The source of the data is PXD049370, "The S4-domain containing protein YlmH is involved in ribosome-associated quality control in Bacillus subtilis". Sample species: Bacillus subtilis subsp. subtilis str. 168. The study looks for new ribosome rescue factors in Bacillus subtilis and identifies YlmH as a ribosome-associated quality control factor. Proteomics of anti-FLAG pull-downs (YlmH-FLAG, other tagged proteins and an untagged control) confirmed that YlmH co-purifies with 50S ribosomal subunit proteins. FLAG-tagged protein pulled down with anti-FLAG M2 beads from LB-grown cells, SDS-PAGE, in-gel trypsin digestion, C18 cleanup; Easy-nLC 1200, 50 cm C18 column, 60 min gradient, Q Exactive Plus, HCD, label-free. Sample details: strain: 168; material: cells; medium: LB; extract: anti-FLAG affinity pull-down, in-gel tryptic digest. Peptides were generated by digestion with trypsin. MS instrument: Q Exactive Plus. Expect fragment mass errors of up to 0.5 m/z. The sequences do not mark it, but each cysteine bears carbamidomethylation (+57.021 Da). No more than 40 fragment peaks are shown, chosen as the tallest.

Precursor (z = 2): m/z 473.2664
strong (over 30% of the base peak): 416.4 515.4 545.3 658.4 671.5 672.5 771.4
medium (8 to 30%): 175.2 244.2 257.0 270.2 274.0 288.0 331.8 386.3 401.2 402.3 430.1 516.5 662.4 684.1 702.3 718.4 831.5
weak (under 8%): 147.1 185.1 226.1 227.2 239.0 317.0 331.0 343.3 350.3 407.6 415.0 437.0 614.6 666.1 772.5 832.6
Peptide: SSLLDSVPK [99%]
Modified residues: none; Elemental formula: C41H72N10O15; Theoretical neutral mass: 944.5179 Da; Precursor mass error: +0.4 ppm; Cleavages seen: 6 of 8; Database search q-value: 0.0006; Source protein: Uncharacterized protein YabN (yabN, P37556); Residues: 356-364; Measured neutral mass: 944.518 Da; Peptide ends: one end was not made by the enzyme
Ions assigned: y6 658.4, y5 545.3, y7 771.4, y2 244.2, y4 430.1, y7++ 386.3, b7 702.3, b3-H2O 270.2, b3 288.0, b2 175.2, b4 401.2, y3 343.3, y2-H2O 226.1, y7 M+1 772.5